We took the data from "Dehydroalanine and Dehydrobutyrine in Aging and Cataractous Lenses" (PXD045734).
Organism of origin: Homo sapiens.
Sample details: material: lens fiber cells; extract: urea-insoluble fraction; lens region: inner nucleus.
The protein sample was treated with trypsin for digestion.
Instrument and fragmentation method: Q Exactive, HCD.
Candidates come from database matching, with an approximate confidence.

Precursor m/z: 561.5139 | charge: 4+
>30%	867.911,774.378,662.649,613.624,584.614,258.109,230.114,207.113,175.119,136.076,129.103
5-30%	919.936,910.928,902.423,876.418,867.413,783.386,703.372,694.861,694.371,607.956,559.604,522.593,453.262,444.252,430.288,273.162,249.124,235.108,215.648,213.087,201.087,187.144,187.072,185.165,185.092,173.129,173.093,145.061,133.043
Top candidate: [Carbamidomethyl]-AEFSGEC[Carbamidomethyl]SNLADRGFDRVR (55%); or AE[Carbamidomethyl]FSGEC[Carbamidomethyl]SNLADRGFDRVR (15%)
Too few site-determining ions to place the modification firmly.
Measured neutral mass: 2242.026 Da
Peaks accounted for (first sequence): Imm-C(cam) (133.043), internal-SG (145.061), y1 (175.119), internal-GE (187.072), internal-FS-CO (207.113), y3^2+ (215.648), a2 (230.114), internal-FS (235.108), b2 (258.109), y4^2+ (273.162), y3 (430.288), y7-H2O^2+ (444.252), y7^2+ (453.262), y13^3+ (522.593), y15^3+ (584.614), y16^3+ (613.624), y17^3+ (662.649), y12-H2O^2+ (694.371), y12-NH3^2+ (694.861), y12^2+ (703.372), y13-H2O^2+ (774.378), y13^2+ (783.386), y15-H2O^2+ (867.413), y15-NH3^2+ (867.911), y15^2+ (876.418), y16-H2O^2+ (910.928), y16^2+ (919.936)